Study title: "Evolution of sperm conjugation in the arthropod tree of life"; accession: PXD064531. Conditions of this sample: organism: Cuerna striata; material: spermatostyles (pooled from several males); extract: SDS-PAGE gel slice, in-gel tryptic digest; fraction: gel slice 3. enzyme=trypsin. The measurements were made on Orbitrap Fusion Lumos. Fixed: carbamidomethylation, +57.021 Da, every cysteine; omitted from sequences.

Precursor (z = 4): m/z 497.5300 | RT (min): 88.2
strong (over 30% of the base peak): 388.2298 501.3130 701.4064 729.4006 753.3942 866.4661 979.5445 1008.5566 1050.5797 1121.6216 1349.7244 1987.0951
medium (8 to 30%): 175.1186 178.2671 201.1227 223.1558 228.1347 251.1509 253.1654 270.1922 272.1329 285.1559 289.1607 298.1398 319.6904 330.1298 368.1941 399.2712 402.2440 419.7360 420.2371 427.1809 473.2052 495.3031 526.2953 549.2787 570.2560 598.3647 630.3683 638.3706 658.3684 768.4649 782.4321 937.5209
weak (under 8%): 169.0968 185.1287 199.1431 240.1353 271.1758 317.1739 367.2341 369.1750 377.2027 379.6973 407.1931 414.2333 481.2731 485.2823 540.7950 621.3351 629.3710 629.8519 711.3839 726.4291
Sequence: IRPAGYAHLAAIDHLVNR
Est. probability: 0.99
Not ruled out: n/a
Chemical formula: C89H143N29O23
Mass error: -0.1 ppm
Matched intensity: 77%
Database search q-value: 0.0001
Source protein: Complex I-49kD (g.26513, A0A1B6EN86)
Location: 338-355
Observed mass: 1986.091 Da
Order not fixed by the main ion series: I1-R2, P3-G5
Explained peaks: y1 = 175.1186, y2 = 289.1607, y3 = 388.2298, y4 = 501.3130, y5 = 638.3706, y5++ = 319.6904, y6 = 753.3942, y6++ = 377.2027, y8 = 937.5209, y9 = 1008.5566, y11++ = 629.8519, y11+++ = 420.2371, b2 = 270.1922, b5 = 495.3031, b6 = 658.3684, b7 = 729.4006, b8 = 866.4661, b9 = 979.5445, b10 = 1050.5797, b11 = 1121.6216, b13 = 1349.7244, y2-NH3 = 272.1329, y6-H2O++ = 368.1941, b2-NH3 = 253.1654, b9-H2O++ = 481.2731, a6 = 630.3683, a7 = 701.4064, p = 1987.0951, int. PA = 169.0968, int. LA = 185.1287, int. HL-CO = 223.1558, int. HL = 251.1509